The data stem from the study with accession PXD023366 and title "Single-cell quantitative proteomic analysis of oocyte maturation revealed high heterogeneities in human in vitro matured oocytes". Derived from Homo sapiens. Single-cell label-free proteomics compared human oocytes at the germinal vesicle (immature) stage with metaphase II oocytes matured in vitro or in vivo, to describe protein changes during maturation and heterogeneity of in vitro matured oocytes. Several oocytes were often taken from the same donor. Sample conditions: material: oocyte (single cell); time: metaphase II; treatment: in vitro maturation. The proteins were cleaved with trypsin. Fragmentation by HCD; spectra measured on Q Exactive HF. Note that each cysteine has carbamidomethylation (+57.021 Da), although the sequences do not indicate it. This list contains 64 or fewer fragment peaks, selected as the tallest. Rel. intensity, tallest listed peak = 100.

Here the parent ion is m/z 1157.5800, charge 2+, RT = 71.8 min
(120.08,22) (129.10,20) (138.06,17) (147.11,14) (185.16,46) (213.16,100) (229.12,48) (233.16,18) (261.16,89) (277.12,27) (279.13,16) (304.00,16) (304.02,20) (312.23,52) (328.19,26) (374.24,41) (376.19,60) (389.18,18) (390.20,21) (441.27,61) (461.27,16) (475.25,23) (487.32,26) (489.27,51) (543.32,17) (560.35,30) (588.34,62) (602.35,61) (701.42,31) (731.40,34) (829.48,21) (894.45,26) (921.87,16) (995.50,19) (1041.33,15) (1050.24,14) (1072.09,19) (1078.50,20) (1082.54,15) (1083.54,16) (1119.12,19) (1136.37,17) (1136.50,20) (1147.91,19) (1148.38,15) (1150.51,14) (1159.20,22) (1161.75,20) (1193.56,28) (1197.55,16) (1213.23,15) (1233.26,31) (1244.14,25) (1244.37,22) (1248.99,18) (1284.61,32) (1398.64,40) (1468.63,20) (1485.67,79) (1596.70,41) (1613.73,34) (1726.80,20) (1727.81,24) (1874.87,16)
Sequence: IVVEFLQSNSDSTYEDLINK
Match probability: 0.99
Modified residues: none; Calculated mass: 2313.1376 Da; Precursor mass error: +3.4 ppm; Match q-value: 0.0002; Protein match: DNA (cytosine-5)-methyltransferase 1 (DNMT1, P26358); Species: Homo sapiens; Measured neutral mass: 2313.145 Da
Ions assigned:
immonium F: 120.08
y1-H2O: 129.10
y1: 147.11
a2: 185.16
b2: 213.16
int VE: 229.12
y2: 261.16
int EF: 277.12
b3: 312.23
int VVE: 328.19
y3: 374.24
int VEF: 376.19
int EFL: 390.20
b4: 441.27
int VVEF: 475.25
y4: 487.32
int VEFL: 489.27
a5: 560.35
b5: 588.34
y5: 602.35
b6: 701.42
y6: 731.40
b7: 829.48
y7: 894.45
y8: 995.50
y9: 1082.54
y9 isotope: 1083.54
y11: 1284.61
y12: 1398.64
y13-NH3: 1468.63
y13: 1485.67
y14-NH3: 1596.70
y14: 1613.73
y15: 1726.80
y15 isotope: 1727.81